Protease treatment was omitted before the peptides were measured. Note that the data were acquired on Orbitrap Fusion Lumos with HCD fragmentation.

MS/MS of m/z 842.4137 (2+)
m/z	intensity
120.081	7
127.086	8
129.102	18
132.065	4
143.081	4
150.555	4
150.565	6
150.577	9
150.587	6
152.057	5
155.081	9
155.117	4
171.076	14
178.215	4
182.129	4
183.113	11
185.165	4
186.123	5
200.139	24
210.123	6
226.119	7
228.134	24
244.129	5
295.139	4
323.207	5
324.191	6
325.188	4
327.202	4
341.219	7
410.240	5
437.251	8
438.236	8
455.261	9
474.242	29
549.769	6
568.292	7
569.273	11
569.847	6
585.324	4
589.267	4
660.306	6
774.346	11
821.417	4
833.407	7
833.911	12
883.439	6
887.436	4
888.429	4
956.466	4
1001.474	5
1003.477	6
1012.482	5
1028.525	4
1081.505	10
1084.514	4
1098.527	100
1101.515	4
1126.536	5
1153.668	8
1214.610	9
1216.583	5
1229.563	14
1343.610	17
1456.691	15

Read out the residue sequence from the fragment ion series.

The precursor ion (m/z 842.4137, charge 2+) has a neutral mass of 1682.813 Da.

y ions in order from the C-terminus, measured from water plus a proton (19.018):
y 474.242: +455.224 = an unassigned stretch
y 589.267: +115.025 = D
y 660.306: +71.039 = A
y 774.346: +114.040 = N
y 887.436: +113.090 = L/I
y 1001.474: +114.038 = N
y 1098.527: +97.053 = P
y 1229.563: +131.036 = M
y 1343.610: +114.047 = N
y 1456.691: +113.081 = L/I
Remainder from the last y ion to MH+: 227.13 = a gap that may be A + R, or L/I + N, or Q + V (this step gives no order)

Reading from the N-terminal end, the b series starts at a proton (1.007):
b2 228.134: +227.127 = a gap that may be A + R, or L/I + N, or Q + V (this step gives no order)
b3 341.219: +113.085 = L/I
b4 455.261: +114.042 = N

That gives {227.127}LNMPNLNAD{455.224}; these steps do not settle the rest. L = Leu or Ile.

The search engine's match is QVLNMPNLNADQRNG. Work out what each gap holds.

QV weighs 227.127, for the gap of 227.127.
QRNG weighs 455.224, for the gap of 455.224.
The whole peptide comes to 1682.816 Da, against 1682.813 measured.

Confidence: 0.99
Peak assignments:
200.139,a2
210.123,b2-H2O
228.134,b2
323.207,b3-H2O
324.191,b3-NH3
325.188,internal PNL
327.202,internal VLN
341.219,b3
437.251,b4-H2O
438.236,b4-NH3
455.261,b4
474.242,y4
549.769,y10 2+
568.292,b5-H2O
569.273,b5-NH3
589.267,y5
660.306,y6
774.346,y7
833.407,precursor-H2O 2+
833.911,precursor-H2O 2+ isotope
887.436,y8
1001.474,y9
1081.505,y10-NH3
1098.527,y10
1229.563,y11
1343.610,y12
1456.691,y13